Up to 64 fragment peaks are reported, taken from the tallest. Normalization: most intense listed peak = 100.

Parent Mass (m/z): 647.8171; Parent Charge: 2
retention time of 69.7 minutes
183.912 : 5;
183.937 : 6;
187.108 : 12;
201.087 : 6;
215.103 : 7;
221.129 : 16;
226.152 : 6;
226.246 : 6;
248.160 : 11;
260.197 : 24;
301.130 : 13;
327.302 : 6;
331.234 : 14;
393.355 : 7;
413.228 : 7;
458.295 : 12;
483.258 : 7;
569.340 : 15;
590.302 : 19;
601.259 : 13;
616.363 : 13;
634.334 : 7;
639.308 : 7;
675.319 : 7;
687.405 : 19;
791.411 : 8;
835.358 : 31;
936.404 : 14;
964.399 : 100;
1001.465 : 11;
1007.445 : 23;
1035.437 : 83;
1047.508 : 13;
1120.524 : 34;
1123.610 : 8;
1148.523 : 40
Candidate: DVDRDYAEALK
Certainty: firm
Theoretical neutral mass: 1293.6201 Da; Error: -0.3 ppm; Bond coverage: 8 of 10; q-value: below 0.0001; Protein: Sel1 repeat family protein (CT0958, Q8KDT6); Protein's organism: Chlorobaculum tepidum; Order taken from the database: R4-D5, Y6-A7
Assignments: 187.11: a_2 | 201.09: internal-AE | 215.10: b_2 | 260.20: y_2 | 301.13: b_5++ | 331.23: y_3 | 483.26: y_8++ | 590.30: y_10++ | 601.26: b_5 | 639.31: precursor-NH3++ | 835.36: b_7 | 936.40: a_8 | 964.40: b_8 | 1007.45: a_9 | 1035.44: b_9 | 1120.52: a_10 | 1148.52: b_10

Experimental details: Sample: Chlorobaculum tepidum TLS. Conditions of this sample: material: whole cell lysate; time: 40 hours post incubation. Protein cleavage by trypsin. Precursors were fragmented using HCD.